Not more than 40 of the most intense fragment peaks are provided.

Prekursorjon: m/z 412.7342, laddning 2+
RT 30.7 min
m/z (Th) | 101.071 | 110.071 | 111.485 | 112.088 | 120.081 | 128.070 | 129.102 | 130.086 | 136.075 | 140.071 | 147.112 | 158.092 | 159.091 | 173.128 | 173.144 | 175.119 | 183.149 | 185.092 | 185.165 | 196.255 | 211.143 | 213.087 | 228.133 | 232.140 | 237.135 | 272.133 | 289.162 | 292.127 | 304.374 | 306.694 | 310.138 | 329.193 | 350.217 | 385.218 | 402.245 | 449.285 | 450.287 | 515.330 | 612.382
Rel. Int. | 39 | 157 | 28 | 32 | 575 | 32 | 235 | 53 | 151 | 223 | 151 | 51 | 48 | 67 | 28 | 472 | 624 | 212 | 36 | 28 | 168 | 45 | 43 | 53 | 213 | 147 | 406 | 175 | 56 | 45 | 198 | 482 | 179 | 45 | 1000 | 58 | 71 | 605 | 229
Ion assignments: y1 175.119, y2 289.162, y3 402.245, y4 515.330, y5 612.382, y5^2 306.694, b2 213.087, b3 310.138, y1-NH3 158.092, y2-NH3 272.133, y3-NH3 385.218, b3-H2O 292.127, a2 185.092, int(PL-CO) 183.149, int(PL) 211.143, int(LN) 228.133, imm. Q 101.071, imm. R-NH3 112.088
Leading candidate: [Gln->pyro-Glu]-QTPLLNR [0.99]
Mods: cyclisation to pyroglutamate on the N-terminus
Chemical formula: C36H61N11O11
Theoretical neutral mass: 823.4552 Da
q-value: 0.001
Residues whose order the peaks leave open: Q1-T2

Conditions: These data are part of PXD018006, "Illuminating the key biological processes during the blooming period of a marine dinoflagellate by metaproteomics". The biological material was derived from Prorocentrum donghaiense. The sample: material: cells (field phytoplankton); setting: coastal sea, dinoflagellate bloom area; extract: tryptic peptides, high-pH reversed-phase fraction. For digestion, trypsin was used. For these measurements the instrument was Q Exactive HF and fragmentation was done by HCD.